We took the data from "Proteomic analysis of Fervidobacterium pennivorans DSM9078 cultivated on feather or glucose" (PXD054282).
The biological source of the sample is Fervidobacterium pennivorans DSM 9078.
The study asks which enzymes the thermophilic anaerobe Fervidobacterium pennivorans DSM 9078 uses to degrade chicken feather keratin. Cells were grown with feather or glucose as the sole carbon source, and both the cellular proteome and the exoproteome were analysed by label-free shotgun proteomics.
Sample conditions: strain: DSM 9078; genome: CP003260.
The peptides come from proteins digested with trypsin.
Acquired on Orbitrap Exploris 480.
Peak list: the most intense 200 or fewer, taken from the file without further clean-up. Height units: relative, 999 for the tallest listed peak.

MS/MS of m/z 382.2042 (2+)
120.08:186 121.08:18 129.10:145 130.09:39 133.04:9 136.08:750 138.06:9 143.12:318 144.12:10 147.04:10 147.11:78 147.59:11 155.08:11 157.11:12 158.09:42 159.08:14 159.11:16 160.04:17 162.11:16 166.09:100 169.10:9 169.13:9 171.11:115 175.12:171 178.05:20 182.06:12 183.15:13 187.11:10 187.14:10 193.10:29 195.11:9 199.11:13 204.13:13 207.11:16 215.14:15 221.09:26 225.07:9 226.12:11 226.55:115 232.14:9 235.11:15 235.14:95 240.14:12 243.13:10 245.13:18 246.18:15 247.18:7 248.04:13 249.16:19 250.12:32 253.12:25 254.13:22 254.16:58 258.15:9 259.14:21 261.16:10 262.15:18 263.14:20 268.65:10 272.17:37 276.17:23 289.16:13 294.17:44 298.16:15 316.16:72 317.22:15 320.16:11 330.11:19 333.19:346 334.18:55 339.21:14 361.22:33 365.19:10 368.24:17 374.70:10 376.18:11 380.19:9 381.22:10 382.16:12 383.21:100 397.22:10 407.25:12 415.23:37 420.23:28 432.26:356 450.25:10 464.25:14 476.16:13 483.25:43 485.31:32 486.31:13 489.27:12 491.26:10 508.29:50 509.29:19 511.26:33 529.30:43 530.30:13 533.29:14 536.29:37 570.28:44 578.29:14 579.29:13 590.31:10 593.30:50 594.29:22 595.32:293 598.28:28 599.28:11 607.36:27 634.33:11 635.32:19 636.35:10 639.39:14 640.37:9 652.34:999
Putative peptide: GLEM[Oxidation]AVK
Estimated confidence: 0.90
Modifications: oxidation on M4; Formula: C32H58N8O11S; Calculated mass: 762.3946 Da; Precursor mass error: -1.0 ppm; Intensity explained: 14%; Residues the ladder does not order: G1-L2
Matched peaks: 129.10: y1-H2O, 130.09: y1-NH3, 143.12: a2, 144.12: a2 M+1, 147.11: y1, 171.11: b2, 246.18: y2, 317.22: y3, 464.25: y4, 529.30: y5-CH4SO, 530.30: y5-CH4SO M+1, 593.30: y5
Likely co-fragmented peptide: RHLEVFVSR, 3+, precursor 381.55. Ions: 175.12: y1, 262.15: y2, 294.17: b2, 361.22: y3, 407.25: b3, 508.29: y4, 536.29: b4, 607.36: y5